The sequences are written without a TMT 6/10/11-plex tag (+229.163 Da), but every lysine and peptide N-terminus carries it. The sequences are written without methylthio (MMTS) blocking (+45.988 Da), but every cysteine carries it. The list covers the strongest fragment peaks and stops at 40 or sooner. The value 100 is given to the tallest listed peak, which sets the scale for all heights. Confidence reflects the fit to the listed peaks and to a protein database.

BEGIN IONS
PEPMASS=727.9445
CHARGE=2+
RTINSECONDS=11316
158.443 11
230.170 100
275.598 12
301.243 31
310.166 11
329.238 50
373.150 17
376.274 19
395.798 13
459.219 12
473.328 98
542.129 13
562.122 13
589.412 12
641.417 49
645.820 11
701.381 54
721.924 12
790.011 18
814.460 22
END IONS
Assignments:
230.170 whole tag
301.243 a1
329.238 b1
373.150 int. WAD
376.274 y1
473.328 y2
641.417 y4
701.381 b4
814.460 b5
Rank 1: VWADIPAPK (prob. 0.99)
Monoisotopic mass: 1453.8699 Da | Mass error: +3.1 ppm | Source protein: aldehyde dehydrogenase (NAD(+)) (ALDH7A1, A0A5F9DE25) | Location: 220-228 | Species: Oryctolagus cuniculus

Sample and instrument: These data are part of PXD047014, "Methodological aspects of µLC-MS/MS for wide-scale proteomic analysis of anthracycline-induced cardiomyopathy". Organism: Oryctolagus cuniculus. Recorded for this sample: strain: New Zealand White; material: left ventricular myocardium; tmt channels: daunorubicin-treated and saline control, 3 animals each. Digestion: trypsin. The spectra come from Q Exactive, and fragmentation was by HCD.